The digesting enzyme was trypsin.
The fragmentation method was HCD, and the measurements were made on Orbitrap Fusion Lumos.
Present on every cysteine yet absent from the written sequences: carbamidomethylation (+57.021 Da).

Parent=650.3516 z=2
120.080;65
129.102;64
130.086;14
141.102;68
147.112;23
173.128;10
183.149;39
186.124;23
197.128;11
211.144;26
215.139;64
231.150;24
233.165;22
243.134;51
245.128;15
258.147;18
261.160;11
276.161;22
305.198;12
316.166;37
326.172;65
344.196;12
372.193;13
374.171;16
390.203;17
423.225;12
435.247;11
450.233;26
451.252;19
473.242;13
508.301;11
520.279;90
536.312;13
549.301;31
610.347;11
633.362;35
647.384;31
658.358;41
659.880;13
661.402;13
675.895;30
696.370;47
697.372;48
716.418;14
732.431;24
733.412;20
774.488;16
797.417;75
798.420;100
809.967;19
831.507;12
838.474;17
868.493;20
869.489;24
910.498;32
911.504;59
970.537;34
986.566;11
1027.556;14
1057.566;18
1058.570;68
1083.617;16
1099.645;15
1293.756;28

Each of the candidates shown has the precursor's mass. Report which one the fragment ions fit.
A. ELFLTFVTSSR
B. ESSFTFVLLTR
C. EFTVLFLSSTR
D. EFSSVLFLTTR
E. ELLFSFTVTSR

It's A: ELFLTFVTSSR.

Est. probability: 0.99
Interpreted peaks: 120.08 is imm(F); 215.14 is a2; 243.13 is b2; 372.19 is b3-H2O; 390.20 is b3; 450.23 is y4; 520.28 is y9-H2O²⁺; 549.30 is y5; 696.37 is y6; 797.42 is y7; 910.50 is y8; 1057.57 is y9